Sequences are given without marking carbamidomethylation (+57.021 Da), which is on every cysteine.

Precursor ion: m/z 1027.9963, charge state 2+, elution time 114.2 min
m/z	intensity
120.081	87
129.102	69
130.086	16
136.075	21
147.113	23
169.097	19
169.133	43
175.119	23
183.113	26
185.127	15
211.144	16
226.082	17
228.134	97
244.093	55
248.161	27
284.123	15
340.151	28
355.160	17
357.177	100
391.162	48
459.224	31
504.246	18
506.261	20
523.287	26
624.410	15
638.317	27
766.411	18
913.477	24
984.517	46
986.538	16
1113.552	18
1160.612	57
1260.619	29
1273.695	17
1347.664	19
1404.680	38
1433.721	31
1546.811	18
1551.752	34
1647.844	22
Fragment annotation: y1 = 147.113; y2 = 248.161; y4 = 523.287; y5 = 638.317; y6 = 766.411; y7 = 913.477; y8 = 984.517; y9 = 1113.552; y10 = 1260.619; y11 = 1347.664; y12 = 1404.680; y13 = 1551.752; b2 = 228.134; b3 = 357.177; b4 = 504.246; y1-H2O = 129.102; y1-NH3 = 130.086; y4-NH3 = 506.261; b3-NH3 = 340.151; int. NE-H2O = 226.082; int. NE = 244.093; int. NEF = 391.162; immonium F = 120.081
Possible peptides:
1. INEFFGSFEAFKDQFTK	99%
Precursor mass error: -0.2 ppm
Intensity explained: 69%
Bonds covered: 14 of 16
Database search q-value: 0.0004
Observed mass: 2053.978 Da

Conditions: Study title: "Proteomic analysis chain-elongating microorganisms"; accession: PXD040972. The sample: organism: Clostridium kluyveri-dominated enrichment culture; material: cell pellet; medium: mineral medium. The protease used was trypsin. These are HCD spectra acquired on Q Exactive.